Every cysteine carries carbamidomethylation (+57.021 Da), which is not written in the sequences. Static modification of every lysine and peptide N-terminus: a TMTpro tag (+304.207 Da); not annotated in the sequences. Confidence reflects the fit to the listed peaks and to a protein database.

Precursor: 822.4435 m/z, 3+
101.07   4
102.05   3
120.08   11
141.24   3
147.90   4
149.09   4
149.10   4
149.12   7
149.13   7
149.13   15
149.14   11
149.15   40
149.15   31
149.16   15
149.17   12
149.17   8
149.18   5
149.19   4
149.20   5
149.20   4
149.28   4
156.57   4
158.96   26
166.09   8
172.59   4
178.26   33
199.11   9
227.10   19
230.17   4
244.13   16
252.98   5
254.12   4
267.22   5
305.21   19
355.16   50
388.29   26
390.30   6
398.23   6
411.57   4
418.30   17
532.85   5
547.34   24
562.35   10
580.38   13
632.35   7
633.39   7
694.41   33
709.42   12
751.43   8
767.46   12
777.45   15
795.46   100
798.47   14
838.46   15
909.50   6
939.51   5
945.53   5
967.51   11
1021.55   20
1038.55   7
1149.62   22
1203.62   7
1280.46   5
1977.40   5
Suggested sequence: IEFTPEQIEEFKEAF, 99%
Modifications: only the fixed ones | Precursor error: +2.6 ppm | Matched intensity: 49% | Cleavages seen: 10 of 14 | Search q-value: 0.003 | Taxon: Mus musculus | Observed mass: 2464.309 Da | Specificity: one end was not made by the enzyme
Ion assignments: 101.07 -> imm(Q), 102.05 -> imm(E), 120.08 -> imm(F), 166.09 -> y1, 305.21 -> tag ion, 355.16 -> int(PEQ), 390.30 -> a1, 418.30 -> b1, 547.34 -> b2, 633.39 -> int(KEA), 694.41 -> b3, 709.42 -> int(EFK), 767.46 -> a4, 777.45 -> b4-H2O, 795.46 -> b4, 798.47 -> y4, 838.46 -> int(EEFK), 945.53 -> y5, 1021.55 -> b6, 1149.62 -> b7, 1203.62 -> y7

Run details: The sample analysed here came from Mus musculus. Experimental condition: material: heart. The protease here was trypsin. Spectra were recorded on Orbitrap Fusion Lumos using HCD fragmentation.